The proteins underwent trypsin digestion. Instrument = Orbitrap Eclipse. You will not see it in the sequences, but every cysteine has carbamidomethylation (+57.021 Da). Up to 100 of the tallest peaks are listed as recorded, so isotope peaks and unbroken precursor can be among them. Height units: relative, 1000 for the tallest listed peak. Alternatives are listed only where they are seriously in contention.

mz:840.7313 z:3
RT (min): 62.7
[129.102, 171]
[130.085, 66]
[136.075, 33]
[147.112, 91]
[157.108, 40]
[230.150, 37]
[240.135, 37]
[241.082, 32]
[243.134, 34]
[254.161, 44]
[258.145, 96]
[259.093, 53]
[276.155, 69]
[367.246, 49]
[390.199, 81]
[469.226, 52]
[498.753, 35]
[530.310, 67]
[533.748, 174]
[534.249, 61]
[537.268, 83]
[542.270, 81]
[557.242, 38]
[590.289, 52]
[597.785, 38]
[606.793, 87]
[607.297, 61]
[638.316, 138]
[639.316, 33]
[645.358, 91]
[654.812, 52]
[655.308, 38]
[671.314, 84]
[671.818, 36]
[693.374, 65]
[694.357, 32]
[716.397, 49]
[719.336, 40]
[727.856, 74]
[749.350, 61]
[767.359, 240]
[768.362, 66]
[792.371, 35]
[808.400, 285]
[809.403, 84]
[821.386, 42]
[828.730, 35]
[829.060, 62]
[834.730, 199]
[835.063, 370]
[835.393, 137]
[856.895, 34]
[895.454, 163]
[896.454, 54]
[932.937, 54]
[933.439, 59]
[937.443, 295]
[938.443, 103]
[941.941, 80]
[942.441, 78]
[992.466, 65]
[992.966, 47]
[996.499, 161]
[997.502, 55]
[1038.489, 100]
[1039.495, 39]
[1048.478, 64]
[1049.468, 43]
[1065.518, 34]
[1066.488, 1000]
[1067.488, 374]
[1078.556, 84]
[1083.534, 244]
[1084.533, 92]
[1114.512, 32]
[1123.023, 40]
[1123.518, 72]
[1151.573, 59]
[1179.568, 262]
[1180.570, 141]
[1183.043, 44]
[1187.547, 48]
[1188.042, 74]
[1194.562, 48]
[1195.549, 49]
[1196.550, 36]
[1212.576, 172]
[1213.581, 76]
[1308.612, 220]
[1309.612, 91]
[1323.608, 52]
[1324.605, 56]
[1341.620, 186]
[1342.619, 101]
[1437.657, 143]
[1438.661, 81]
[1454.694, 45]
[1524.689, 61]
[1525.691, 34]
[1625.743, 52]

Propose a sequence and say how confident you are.
RPIYYDEEIEESTKETFNEK
Chance of being right: 0.99

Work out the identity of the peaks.
1066.49 is b8, 1067.49 is b8 iso1, 835.06 is precursor-NH3+++, 937.44 is b7, 808.40 is b6, 1179.57 is b9, 1083.53 is y9, 767.36 is y6, 1308.61 is b10, 834.73 is precursor-H2O+++, 1341.62 is y11, 533.75 is b8++, 1212.58 is y10, 129.10 is y1-H2O, 895.45 is y7, 996.50 is y8, 1437.66 is b11, 1180.57 is b9 iso1, 638.32 is y5, 835.39 is precursor-NH3+++ iso1, 938.44 is b7 iso1, 1342.62 is y11 iso1, 1038.49 is a8, 258.15 is y2-H2O, 1084.53 is y9 iso1, 1309.61 is b10 iso1, 147.11 is y1, 606.79 is y10++, 671.31 is y11++, 809.40 is b6 iso1, 537.27 is y4, 1438.66 is b11 iso1, 542.27 is y9++, 390.20 is y3, 941.94 is b15++, 942.44 is b15++ iso1, 1213.58 is y10 iso1, 1188.04 is b19++ iso1, 727.86 is y12++, 1123.52 is b18++ iso1, 276.16 is y2, 530.31 is b4, 130.09 is y1-NH3, 768.36 is y6 iso1, 693.37 is b5, 992.47 is b16++, 1048.48 is b8-H2O, 534.25 is b8++ iso1, 607.30 is y10++ iso1, 1524.69 is b12, 749.35 is y6-H2O, 933.44 is b15-H2O++ iso1, 1151.57 is a9, 1324.61 is y11-H2O iso1, 997.50 is y8 iso1, 932.94 is b15-H2O++, 896.45 is y7 iso1, 259.09 is internal EE, 469.23 is b7++, 654.81 is b10++, 590.29 is b9++, 1323.61 is y11-H2O, 1625.74 is b13, 1195.55 is y10-NH3, 367.25 is b3, 1187.55 is b19++, 1194.56 is y10-H2O, 992.97 is b16++ iso1, 1454.69 is y12, 254.16 is b2, 1049.47 is b8-NH3, 1123.02 is b18++, 719.34 is b11++, 1039.50 is a8 iso1, 597.79 is y10-H2O++, 655.31 is b10++ iso1, 230.15 is internal TK, 671.82 is y11++ iso1, 1196.55 is y10-NH3 iso1, 498.75 is y8++, 792.37 is y13++, 1525.69 is b12 iso1, 1065.52 is y9-H2O, 243.13 is internal EI, 856.90 is y14++, 639.32 is y5 iso1, 136.08 is Y immonium, 241.08 is internal EE-H2O, 1114.51 is b18-NH3++

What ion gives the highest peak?
m/z 1066.488 is labelled b8, which refers to the first 8 residues (RPIYYDEE), charge 1+.